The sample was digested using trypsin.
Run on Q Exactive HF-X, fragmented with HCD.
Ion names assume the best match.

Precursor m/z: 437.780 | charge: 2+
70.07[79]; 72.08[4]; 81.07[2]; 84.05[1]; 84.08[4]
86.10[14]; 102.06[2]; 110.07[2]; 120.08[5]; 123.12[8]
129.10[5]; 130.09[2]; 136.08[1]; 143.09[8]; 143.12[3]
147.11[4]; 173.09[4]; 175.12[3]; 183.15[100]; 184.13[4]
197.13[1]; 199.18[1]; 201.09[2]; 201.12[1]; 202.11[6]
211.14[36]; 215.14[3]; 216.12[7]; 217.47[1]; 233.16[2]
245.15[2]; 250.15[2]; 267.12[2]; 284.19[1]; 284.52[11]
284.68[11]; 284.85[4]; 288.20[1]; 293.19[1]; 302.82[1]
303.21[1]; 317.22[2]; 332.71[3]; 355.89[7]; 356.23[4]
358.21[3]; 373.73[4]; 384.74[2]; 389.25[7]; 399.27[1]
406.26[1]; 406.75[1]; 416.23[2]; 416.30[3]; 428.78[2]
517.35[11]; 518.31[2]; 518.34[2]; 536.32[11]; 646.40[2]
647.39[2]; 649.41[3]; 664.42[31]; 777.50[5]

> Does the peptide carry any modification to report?
The answer is no.

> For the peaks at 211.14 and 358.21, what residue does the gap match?
The interval measures 147.07 and matches phenylalanine (F), residue mass 147.07.

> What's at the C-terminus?
K = lysine.

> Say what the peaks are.
* 147.11 = y1
* 303.21 = y2
* 416.30 = y3
* 517.35 = y4
* 664.42 = y5
* 332.71 = y5++
* 777.50 = y6
* 389.25 = y6++
* 211.14 = b2
* 358.21 = b3
* 129.10 = y1-H2O
* 130.09 = y1-NH3
* 399.27 = y3-NH3
* 646.40 = y5-H2O
* 647.39 = y5-NH3
* 183.15 = a2
* 428.78 = p-H2O++
* 197.13 = internal TL-H2O
* 215.14 = internal TL
* 518.31 = internal FTLR
* 70.07 = Imm-P
* 84.08 = Imm-K-NH3
* 86.10 = Imm-L/I
* 120.08 = Imm-F

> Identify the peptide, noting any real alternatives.
1. PLFTLRK (prob. 0.99)

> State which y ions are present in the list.
y1, y2, y3, y4, y5 and y6.

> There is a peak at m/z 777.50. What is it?
You are looking at y6 at m/z 777.50, which corresponds to the last 6 residues (LFTLRK), charge 1+.

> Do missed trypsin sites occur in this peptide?
Missed after R6; count 1.

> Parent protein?
Dihydrolipoyllysine-residue succinyltransferase component of 2-oxoglutarate dehydrogenase complex, mitochondrial (Dlst, Q9D2G2), residues 140 to 146.